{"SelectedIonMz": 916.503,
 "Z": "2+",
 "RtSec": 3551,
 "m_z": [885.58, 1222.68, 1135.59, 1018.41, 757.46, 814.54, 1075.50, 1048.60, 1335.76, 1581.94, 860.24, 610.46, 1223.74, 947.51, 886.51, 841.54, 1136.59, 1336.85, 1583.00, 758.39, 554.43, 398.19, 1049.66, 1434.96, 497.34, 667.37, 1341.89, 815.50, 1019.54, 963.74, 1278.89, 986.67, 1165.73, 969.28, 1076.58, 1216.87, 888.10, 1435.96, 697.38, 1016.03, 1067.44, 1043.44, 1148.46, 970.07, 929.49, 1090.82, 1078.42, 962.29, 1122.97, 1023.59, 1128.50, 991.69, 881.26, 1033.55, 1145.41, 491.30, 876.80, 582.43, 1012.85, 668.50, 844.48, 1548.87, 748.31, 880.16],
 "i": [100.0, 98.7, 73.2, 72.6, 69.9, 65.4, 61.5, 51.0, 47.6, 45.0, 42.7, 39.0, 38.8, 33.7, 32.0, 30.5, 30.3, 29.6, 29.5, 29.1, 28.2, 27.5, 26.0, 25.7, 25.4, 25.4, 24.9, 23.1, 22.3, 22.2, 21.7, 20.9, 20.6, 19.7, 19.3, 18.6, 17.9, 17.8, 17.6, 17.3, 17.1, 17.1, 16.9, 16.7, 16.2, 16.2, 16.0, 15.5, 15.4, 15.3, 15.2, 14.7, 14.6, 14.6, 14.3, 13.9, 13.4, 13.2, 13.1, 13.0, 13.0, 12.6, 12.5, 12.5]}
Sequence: IHFVLSSYAPIISAE[Carbamidomethyl]K [0.70]; other [0.30]
Precursor neutral mass: 1830.991 Da
Peaks accounted for: 885.58 [y8], 1222.68 [y11], 1135.59 [y10], 814.54 [y7], 1048.60 [y9], 1335.76 [y12], 1581.94 [y14], 860.24 [y15²⁺], 610.46 [b5], 1223.74 [y11 13C], 947.51 [b8], 886.51 [y8 13C], 1136.59 [y10 13C], 1336.85 [y12 13C], 1583.00 [y14 13C], 398.19 [b3], 1049.66 [y9 13C], 1434.96 [y13], 497.34 [b4], 1341.89 [b12], 815.50 [y7 13C], 1435.96 [y13 13C], 697.38 [b6], 929.49 [b8-H2O], 491.30 [y4], 582.43 [a5]

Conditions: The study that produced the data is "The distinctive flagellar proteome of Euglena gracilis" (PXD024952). The sample was sourced from Euglena gracilis. Conditions of this sample: strain: Z1; medium: Hutner's medium; material: flagellar fraction. Protease: trypsin. MS instrument: LTQ Orbitrap Velos | fragmentation: CID. Fragments were measured at unit resolution, so match them within 0.5 m/z.